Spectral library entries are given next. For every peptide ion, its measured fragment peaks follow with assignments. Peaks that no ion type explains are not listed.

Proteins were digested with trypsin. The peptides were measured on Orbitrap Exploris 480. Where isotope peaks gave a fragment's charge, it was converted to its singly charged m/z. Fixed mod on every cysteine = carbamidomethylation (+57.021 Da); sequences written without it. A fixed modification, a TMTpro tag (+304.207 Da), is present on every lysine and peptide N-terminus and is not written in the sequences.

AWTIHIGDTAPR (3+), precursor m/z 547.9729
110.071	100 = imm. H
729.388	49 = y7
616.304	41 = y6
444.255	33 = y4
776.460	32 = b4
663.376	31 = b3
255.145	23 = y2-NH3
645.367	20 = b3-H2O
376.251	15 = b1
866.445	15 = y8
562.330	12 = b2
272.171	10 = y2
305.214	8 = intact tag
457.263	7 = b5++
159.091	7 = imm. W
748.465	6 = a4
251.150	5 = int(IH)
175.118	5 = y1
326.181	5 = y3-NH3
433.728	4 = y8++
979.530	4 = y9
223.154	4 = int(IH-CO)
343.209	3 = y3
Match confidence: almost certain, 99%

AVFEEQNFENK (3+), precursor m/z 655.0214
751.429	100 = b4
622.387	86 = b3
120.080	85 = imm. F
475.319	79 = b2
451.319	48 = y1
565.362	46 = y2
376.251	40 = b1
880.471	36 = b5
694.404	32 = y3
305.214	28 = intact tag
676.392	10 = y3-H2O
277.118	10 = int(FE)
348.256	10 = a1
447.324	8 = a2
249.123	7 = int(FE-CO)
723.435	6 = a4
243.109	6 = int(QN)
Match confidence: almost certain, 99%

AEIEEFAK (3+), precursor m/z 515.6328
120.080	100 = imm. F
505.293	71 = b2
451.319	57 = y1
522.356	57 = y2
618.377	39 = b3
876.463	32 = b5
747.417	32 = b4
305.214	24 = intact tag
376.251	11 = b1
669.424	5 = y3
Match confidence: almost certain, 99%

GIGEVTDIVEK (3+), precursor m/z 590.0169
661.382	100 = b4
976.522	62 = b7
451.319	59 = y1
580.361	53 = y2
679.428	27 = y3
305.213	16 = intact tag
475.319	16 = b2
201.123	16 = int(VT)
760.451	14 = b5
532.340	10 = b3
562.348	8 = y2-H2O
633.389	7 = a4
362.233	5 = b1
183.112	4 = int(VT-H2O)
661.424	3 = y3-H2O
Match confidence: almost certain, 99%

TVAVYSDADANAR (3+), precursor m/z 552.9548
136.075	100 = imm. Y
576.366	89 = b3
675.435	47 = b4
819.358	36 = y8
431.235	32 = y4
505.330	30 = b2
732.326	25 = y7
617.299	24 = y6
982.421	17 = y9
546.262	14 = y5
406.262	12 = b1
175.119	9 = y1
647.439	6 = a4
548.372	5 = a3
223.107	5 = int(YS-CO)
203.066	4 = int(SD)
487.319	4 = b2-H2O
305.214	3 = intact tag
158.092	3 = y1-NH3
187.071	3 = int(DA)
159.076	3 = int(DA-CO)
360.199	3 = y3
229.129	2 = y2-NH3
246.156	2 = y2
251.101	2 = int(YS)
477.335	2 = a2
801.346	2 = y8-H2O
233.092	1 = int(YS-H2O)
529.237	1 = y5-NH3
175.071	1 = int(SD-CO)
413.228	1 = y4-H2O
186.087	1 = int(AN)
Match confidence: almost certain, 99%